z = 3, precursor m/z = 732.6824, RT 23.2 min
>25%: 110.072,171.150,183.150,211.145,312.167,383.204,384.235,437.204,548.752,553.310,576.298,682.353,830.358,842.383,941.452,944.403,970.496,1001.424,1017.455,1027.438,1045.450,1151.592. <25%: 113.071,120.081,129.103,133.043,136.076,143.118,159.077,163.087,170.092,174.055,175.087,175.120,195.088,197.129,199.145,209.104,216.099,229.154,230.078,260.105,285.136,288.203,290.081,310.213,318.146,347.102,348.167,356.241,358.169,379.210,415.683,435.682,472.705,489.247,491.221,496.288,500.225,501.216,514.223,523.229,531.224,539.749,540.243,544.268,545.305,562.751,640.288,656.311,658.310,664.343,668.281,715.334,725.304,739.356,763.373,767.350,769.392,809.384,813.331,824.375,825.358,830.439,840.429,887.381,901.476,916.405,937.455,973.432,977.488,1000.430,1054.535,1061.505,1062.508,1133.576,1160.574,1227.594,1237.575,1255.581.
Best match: RGGIC(cam)NGDGGTPLVC(cam)EGLAHGV
Reliability: near certain, 99%
Mods: carbamidomethylation on C5 and carbamidomethylation on C15; Elemental formula: C89H146N30O31S2; Calculated mass: 2195.0212 Da; Precursor mass error: +1.9 ppm; Explained intensity: 69%; Protein match: Azurocidin (AZU1, P20160); Protein positions: 193-214; Observed mass: 2195.025 Da; Cleavage: one end was not made by the enzyme; Residues whose order the peaks leave open: R1-I4, H20-V22
Labelled peaks: imm. H = 110.072 | imm. C(cam) = 133.043 | internal GT = 159.077 | internal PL-CO = 183.150 | internal HG = 195.088 | internal AH = 209.104 | internal PL = 211.145 | internal GGT = 216.099 | internal GDG = 230.078 | internal VC(cam) = 260.105 | internal C(cam)E = 290.081 | internal PLV = 310.213 | y3 = 312.167 | internal C(cam)EG = 347.102 | a4 = 356.241 | b7^2 = 358.169 | internal GLAH = 379.210 | y4 = 383.204 | b4 = 384.235 | b8^2 = 415.683 | b9-NH3^2 = 435.682 | b10^2 = 472.705 | y5 = 496.288 | b11-H2O^2 = 514.223 | b11^2 = 523.229 | b5 = 544.268 | y6 = 553.310 | b12-H2O^2 = 562.751 | y11^2 = 576.298 | internal PLVC(cam)EG = 656.311 | b6 = 658.310 | y7-H2O = 664.343 | y7 = 682.353 | b7 = 715.334 | b8-NH3 = 813.331 | y8-H2O = 824.375 | b8 = 830.358 | y8 = 842.383 | b9 = 887.381 | a10 = 916.405 | y9 = 941.452 | b10 = 944.403 | a11 = 1017.455 | b11-H2O = 1027.438 | b11 = 1045.450 | y10 = 1054.535 | y11-H2O = 1133.576 | y11 = 1151.592 | a13 = 1227.594 | b13-H2O = 1237.575 | b13 = 1255.581

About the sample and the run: Sample species: Homo sapiens. Conditions of this sample: material: sputum. The digesting enzyme was trypsin. Mass spectrometer: Q Exactive HF.